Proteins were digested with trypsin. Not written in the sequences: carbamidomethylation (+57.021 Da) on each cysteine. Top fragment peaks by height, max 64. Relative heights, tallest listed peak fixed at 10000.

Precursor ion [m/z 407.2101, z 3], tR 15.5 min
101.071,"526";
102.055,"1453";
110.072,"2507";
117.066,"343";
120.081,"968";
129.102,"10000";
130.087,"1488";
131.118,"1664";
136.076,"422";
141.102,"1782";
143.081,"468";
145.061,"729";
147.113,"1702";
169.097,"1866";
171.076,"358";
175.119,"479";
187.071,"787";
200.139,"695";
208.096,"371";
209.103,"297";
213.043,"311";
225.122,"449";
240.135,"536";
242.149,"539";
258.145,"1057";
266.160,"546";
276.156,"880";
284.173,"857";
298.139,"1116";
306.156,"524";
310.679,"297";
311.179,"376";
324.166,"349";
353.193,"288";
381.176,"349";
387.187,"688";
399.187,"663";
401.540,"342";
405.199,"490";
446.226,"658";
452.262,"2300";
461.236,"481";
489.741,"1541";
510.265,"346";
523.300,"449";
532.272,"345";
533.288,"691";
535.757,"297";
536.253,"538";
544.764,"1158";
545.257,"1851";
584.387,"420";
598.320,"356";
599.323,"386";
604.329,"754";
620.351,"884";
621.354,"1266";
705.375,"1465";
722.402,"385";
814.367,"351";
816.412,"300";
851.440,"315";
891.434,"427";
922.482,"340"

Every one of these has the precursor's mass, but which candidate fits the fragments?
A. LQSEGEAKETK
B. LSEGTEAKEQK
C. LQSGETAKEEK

It's C: LQSGETAKEEK.

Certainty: 99%
Peak annotations: 147.113 [y1+] | 276.156 [y2+] | 405.199 [y3+] | 533.288 [y4+] | 604.329 [y5+] | 705.375 [y6+] | 353.193 [y6++] | 891.434 [y8+] | 446.226 [y8++] | 489.741 [y9++] | 242.149 [b2+] | 129.102 [y1-H2O+] | 130.087 [y1-NH3+] | 258.145 [y2-H2O+] | 387.187 [y3-H2O+] | 816.412 [y7-H2O+] | 544.764 [y10-H2O++] | 545.257 [y10-NH3++] | 225.122 [b2-NH3+] | 401.540 [precursor-NH3+++] | 101.071 [Imm-Q] | 102.055 [Imm-E]
Apparently also in the isolation window: AKPAETPAPAHK (3+, m/z 406.56): 200.139 [b2+] | 284.173 [y2+] | 452.262 [y4+] | 523.300 [y5+] | 598.320 [b6+] | 620.351 [y6+]